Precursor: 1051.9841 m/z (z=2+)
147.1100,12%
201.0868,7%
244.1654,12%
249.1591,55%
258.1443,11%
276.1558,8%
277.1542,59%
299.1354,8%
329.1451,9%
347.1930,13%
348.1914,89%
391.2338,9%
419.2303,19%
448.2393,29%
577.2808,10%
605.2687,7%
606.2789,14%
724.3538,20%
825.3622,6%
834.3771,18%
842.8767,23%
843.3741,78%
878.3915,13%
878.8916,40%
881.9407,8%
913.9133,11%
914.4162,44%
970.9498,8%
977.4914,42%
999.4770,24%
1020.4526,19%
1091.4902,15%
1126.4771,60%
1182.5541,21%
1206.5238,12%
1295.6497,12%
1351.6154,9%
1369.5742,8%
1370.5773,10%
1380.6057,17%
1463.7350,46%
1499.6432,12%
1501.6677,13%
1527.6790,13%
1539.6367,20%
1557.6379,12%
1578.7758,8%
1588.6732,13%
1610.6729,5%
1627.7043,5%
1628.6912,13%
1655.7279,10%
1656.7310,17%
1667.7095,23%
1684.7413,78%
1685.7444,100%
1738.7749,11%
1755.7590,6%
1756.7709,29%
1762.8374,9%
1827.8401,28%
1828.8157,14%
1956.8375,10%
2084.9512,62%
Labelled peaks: 147.1100: y1 | 201.0868: internal AE | 249.1591: a2 | 258.1443: y2-18 | 276.1558: y2 | 277.1542: b2 | 329.1451: internal PSGS | 347.1930: y3 | 348.1914: b3 | 391.2338: a4 | 419.2303: b4 | 448.2393: y4 | 577.2808: y5 | 724.3538: y6 | 842.8767: y16^2 | 878.3915: y17^2 | 913.9133: y18^2 | 977.4914: y9 | 1126.4771: b11 | 1655.7279: b16 | 1656.7310: b16+i | 1667.7095: y16-17 | 1684.7413: y16 | 1685.7444: y16+i | 1738.7749: b17-18 | 1755.7590: y17 | 1756.7709: b17 | 1827.8401: b18 | 1956.8375: b19
Leading candidate: YIAAPSGSQNDGPVFETAEK and a sodium ion in place of a proton (+21.982 Da), position not fixed by the fragments
Conf.: very likely, 90%
Measured neutral mass: 2101.954 Da

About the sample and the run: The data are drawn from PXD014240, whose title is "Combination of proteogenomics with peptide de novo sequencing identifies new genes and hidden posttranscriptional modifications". Sample from Sordaria macrospora. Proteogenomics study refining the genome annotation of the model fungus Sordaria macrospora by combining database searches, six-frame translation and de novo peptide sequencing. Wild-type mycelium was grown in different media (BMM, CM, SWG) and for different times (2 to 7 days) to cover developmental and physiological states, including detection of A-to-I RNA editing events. Sample conditions: strain: R19027 (wild type); genotype: wild type; genome: PRJNA391581; material: mycelium; time: 7 days; medium: BMM liquid medium; method: trypsin digestion, pH 8. Digest: trypsin.